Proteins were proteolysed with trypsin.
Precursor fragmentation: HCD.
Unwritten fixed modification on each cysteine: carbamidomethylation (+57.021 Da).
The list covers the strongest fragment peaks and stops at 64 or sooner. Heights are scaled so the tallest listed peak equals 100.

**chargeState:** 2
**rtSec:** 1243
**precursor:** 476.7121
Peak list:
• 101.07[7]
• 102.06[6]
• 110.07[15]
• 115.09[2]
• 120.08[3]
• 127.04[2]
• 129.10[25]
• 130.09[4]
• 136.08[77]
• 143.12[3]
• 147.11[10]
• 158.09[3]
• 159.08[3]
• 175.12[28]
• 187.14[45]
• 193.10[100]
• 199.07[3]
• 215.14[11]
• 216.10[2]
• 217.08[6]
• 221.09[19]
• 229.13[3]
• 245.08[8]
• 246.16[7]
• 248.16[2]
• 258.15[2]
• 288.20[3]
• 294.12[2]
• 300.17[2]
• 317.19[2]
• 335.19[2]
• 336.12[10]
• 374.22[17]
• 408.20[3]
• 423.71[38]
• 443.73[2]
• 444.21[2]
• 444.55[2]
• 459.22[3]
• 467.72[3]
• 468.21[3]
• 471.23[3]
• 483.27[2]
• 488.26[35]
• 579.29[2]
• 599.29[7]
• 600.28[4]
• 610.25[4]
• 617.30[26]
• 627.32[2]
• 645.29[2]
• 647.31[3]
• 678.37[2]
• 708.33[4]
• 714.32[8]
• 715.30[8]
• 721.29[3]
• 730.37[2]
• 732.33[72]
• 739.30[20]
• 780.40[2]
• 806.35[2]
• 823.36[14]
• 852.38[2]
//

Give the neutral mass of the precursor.
951.410 Da, obtained as 2 × (m/z − 1.00728).

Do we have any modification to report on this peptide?
Negative.

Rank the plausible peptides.
GYDENGAAR - high, 99%

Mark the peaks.
102.06 immonium E; 136.08 immonium Y; 158.09 y1-NH3; 175.12 y1; 193.10 a2; 217.08 DE-CO internal; 221.09 b2; 229.13 y2-NH3; 245.08 DE internal; 246.16 y2; 300.17 y3-NH3; 317.19 y3; 336.12 b3; 374.22 y4; 471.23 y5-NH3; 488.26 y5; 599.29 y6-H2O; 600.28 y6-NH3; 617.30 y6; 714.32 y7-H2O; 715.30 y7-NH3; 732.33 y7

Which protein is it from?
Membrane-bound glycerophospholipid O-acyltransferase 2 (MBOAT2, Q6ZWT7), residues 308 to 316.

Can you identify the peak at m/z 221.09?
What appears at m/z 221.09 is b2, namely the first 2 residues (GY), charge 1+.

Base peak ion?
Assignment for m/z 193.10: a2, i.e. the first 2 residues (GY), charge 1+, minus CO.

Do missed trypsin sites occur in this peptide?
None were missed.